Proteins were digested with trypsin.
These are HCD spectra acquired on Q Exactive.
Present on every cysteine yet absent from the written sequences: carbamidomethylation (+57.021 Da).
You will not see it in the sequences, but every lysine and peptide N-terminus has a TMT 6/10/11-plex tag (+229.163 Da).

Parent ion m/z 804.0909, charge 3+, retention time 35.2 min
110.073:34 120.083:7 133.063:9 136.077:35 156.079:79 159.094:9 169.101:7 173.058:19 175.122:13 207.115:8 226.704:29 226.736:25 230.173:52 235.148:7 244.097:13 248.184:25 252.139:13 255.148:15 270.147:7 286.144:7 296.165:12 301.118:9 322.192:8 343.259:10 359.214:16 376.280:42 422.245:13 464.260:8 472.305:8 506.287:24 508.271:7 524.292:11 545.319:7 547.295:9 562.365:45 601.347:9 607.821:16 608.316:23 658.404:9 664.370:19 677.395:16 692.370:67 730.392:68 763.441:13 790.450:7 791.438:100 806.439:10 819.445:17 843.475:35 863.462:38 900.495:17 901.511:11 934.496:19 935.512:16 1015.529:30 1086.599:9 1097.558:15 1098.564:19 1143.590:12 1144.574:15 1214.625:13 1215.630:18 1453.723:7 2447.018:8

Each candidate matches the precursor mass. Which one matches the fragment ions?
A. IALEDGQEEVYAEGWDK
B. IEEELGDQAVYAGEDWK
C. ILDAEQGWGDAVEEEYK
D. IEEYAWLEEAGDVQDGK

Choice B (IEEELGDQAVYAGEDWK). Count of matched b and y ions: 7 for A, 16 for B, 2 for C and 4 for D.

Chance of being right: 99%
Ions assigned: 730.39: b4 | 230.17: cleaved tag | 562.37: y2 | 376.28: y1 | 863.46: y5 | 136.08: imm(Y) | 843.48: b5 | 1015.53: b7 | 934.50: y6 | 1098.56: y7 isotope | 1215.63: b9 isotope | 900.50: b6 | 677.40: y3 | 935.51: y6 isotope | 1097.56: y7 | 1214.63: b9 | 1143.59: b8 | 901.51: b6 isotope | 806.44: y4 | 343.26: b1 | 601.35: b3 | 301.12: int GDQ | 159.09: imm(W) | 472.31: b2 | 286.14: int LGD